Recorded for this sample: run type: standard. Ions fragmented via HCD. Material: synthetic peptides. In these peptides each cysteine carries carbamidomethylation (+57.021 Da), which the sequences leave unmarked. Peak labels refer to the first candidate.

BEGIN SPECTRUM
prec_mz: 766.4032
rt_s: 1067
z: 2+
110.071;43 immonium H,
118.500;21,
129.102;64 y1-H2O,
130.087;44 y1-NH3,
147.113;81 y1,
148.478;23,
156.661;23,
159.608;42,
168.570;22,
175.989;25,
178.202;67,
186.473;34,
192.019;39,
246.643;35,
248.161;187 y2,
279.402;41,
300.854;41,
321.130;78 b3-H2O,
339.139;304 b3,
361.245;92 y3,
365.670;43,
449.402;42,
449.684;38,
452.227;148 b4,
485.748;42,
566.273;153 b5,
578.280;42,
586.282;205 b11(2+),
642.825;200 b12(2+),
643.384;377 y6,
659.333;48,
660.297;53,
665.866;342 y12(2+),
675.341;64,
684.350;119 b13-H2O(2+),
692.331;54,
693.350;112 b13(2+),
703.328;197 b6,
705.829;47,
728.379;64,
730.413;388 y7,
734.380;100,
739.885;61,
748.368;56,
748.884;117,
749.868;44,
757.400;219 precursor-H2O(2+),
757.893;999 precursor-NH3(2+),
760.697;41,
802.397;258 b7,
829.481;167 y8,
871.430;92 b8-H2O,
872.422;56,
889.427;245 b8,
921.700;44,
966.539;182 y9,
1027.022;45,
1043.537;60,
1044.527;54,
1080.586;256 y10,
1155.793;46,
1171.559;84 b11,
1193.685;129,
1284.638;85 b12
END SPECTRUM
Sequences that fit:
  SNHLNHVSPGQLTK | 99%
PTMs: none
Chemical formula: C65H106N22O21
Error: +1.0 ppm
Share of listed intensity explained: 76%
Bonds covered: 10 of 13